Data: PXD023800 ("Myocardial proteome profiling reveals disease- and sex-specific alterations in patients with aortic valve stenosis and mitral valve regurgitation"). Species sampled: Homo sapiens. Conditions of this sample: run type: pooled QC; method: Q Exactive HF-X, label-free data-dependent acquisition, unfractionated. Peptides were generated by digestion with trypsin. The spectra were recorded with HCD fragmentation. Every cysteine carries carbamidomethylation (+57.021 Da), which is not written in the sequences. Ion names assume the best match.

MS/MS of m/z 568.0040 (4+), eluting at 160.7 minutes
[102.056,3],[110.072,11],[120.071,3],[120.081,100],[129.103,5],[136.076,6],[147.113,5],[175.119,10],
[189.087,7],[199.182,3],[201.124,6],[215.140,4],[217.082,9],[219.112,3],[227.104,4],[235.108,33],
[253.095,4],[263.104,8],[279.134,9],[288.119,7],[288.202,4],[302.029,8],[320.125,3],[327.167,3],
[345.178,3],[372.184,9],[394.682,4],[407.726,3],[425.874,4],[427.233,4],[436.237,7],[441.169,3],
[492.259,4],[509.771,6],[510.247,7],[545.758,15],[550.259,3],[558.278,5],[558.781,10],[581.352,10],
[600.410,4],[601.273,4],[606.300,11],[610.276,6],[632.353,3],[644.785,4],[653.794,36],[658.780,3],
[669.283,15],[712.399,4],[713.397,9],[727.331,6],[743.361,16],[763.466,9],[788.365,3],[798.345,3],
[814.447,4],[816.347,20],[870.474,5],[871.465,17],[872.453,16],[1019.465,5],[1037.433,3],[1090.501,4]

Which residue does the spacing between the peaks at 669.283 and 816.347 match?
The gap amounts to 147.064; the matching residue is phenylalanine (F) at residue mass 147.068.

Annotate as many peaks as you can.
279.13 = y_2+ +PY, 492.26 = y_4+ +GR, 606.30 = y_5+ +N, 743.36 = y_6+ +H, 372.18 = y_6++, 1019.47 = y_8+ +FE, 510.25 = y_8++, 1090.50 = y_9+ +A, 545.76 = y_9++, 610.28 = y_10++ +E, 653.79 = y_11++ +S, 727.33 = y_12++ +F, 227.10 = b_4++, 669.28 = b_6+ +TD, 816.35 = b_7+ +F, 601.27 = y_10-H2O++, 644.79 = y_11-H2O++, 798.35 = b_7-H2O+, 201.12 = a_2+, 189.09 = internal ST, 217.08 = internal TD, 219.11 = internal AF, 235.11 = internal FS, 253.10 = internal DH, 263.10 = internal DF, 288.12 = internal SEA, 102.06 = imm E, 110.07 = imm H, 120.08 = imm F, 136.08 = imm Y

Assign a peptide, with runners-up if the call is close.
LDHSTDFFSEAFEHNGRPY
Conf.: 99%
Other contenders: n/a

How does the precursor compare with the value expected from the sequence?
A theoretical m/z of 568.0041 puts the error at -0.1 ppm.